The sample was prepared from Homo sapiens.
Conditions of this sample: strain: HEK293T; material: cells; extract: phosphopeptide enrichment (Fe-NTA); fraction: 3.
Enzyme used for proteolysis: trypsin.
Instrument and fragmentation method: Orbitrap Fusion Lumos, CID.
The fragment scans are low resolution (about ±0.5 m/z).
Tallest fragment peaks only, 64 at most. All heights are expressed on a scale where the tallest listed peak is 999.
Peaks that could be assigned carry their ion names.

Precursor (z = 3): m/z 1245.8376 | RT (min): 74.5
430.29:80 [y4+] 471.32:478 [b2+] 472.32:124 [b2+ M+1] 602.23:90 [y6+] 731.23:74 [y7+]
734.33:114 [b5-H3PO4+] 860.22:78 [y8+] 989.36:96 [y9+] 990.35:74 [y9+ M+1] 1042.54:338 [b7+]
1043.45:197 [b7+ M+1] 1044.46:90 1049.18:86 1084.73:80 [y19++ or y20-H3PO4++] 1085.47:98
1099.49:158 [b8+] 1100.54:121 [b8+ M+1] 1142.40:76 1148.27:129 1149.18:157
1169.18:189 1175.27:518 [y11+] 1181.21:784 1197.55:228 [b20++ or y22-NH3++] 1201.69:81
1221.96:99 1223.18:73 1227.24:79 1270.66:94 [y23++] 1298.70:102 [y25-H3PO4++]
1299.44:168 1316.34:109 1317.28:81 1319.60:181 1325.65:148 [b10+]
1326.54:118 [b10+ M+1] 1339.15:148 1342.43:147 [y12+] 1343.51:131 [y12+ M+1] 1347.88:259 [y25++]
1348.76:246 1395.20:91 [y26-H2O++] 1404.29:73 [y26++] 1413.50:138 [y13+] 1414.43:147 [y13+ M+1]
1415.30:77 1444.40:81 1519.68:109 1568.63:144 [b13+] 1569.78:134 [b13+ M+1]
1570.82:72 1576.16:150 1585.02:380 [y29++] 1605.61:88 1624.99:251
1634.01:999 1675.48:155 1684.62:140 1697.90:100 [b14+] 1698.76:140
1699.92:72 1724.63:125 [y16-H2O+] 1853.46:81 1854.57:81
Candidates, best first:
* (tmt)-LQPPS(ph)PLGPEGSVEES(ph)EAEAS(ph)GEEEEGDGTPR: more likely than not
* (tmt)-LQPPS(ph)PLGPEGS(ph)VEESEAEAS(ph)GEEEEGDGTPR: less likely
Protein's organism: Homo sapiens | Neutral mass: 3734.491 Da